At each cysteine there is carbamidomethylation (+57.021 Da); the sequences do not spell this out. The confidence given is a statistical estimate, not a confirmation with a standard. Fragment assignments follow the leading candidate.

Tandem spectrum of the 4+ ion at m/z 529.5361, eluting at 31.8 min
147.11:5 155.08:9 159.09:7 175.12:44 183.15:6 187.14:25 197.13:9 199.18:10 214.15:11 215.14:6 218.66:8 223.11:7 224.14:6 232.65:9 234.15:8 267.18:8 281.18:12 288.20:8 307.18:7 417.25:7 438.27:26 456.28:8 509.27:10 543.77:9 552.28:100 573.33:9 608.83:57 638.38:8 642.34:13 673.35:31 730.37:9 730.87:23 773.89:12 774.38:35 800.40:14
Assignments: y1 = 175.12, y3 = 417.25, y9++ = 552.28, y10++ = 608.83, y11++ = 673.35, y12++ = 730.37, y13++ = 773.89, b4 = 456.28, y6-NH3 = 800.40, y9-NH3++ = 543.77, b2-H2O = 224.14, b4-H2O = 438.27, b6-H2O = 638.38, a2 = 214.15, LT-CO internal = 187.14, LT-H2O internal = 197.13, LT internal = 215.14
Hits:
1. QLLTLSNELSQARDENKR | 90%
Matched intensity: 67%
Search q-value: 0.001
Protein: Ezrin (Ezr, P26040)
Species: Mus musculus
Precursor neutral mass: 2114.115 Da

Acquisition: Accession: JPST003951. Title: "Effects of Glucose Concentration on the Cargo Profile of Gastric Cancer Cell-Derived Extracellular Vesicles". Origin (species): Mus musculus. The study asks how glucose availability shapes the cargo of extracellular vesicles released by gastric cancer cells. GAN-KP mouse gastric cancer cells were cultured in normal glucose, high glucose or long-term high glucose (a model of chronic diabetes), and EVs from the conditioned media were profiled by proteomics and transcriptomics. EVs isolated from conditioned media of GAN-KP cells; proteins analysed by LC-MS/MS on a Q Exactive and searched against SwissProt Mus musculus. Sample conditions: strain: GAN-KP gastric cancer cells; material: extracellular vesicles from conditioned medium. Proteins were cut into peptides with trypsin. Instrument used: Q Exactive.